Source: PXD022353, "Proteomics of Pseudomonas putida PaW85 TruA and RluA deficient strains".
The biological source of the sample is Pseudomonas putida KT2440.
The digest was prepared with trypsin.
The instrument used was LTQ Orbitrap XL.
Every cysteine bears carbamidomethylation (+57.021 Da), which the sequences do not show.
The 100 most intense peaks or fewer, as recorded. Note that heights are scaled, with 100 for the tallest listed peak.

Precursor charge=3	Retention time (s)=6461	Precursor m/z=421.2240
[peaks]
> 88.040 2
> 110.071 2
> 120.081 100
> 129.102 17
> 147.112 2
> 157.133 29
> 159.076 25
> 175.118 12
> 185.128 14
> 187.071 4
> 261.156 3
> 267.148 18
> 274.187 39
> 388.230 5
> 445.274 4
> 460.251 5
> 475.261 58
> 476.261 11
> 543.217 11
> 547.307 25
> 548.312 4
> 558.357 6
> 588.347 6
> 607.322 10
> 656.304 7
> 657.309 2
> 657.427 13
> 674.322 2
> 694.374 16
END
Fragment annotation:
175.118  y1
274.187  y2
388.230  y3
475.261  y4
588.347  y5
187.071  b2
674.322  b6
543.217  b5-H2O
656.304  b6-H2O
159.076  a2
88.040  immonium D
476.261  y4 isotope
657.309  b6-H2O isotope
Sequence: EGKMDLLSNVR
How sure: 99%
PTMs: none; Precursor mass error: +0.4 ppm; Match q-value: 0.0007; Source protein: Lipopolysaccharide export system protein LptC (lptC, Q88P97); Organism: Pseudomonas putida; Neutral mass: 1260.650 Da; Residues whose order the peaks leave open: E1-G2, K3-L6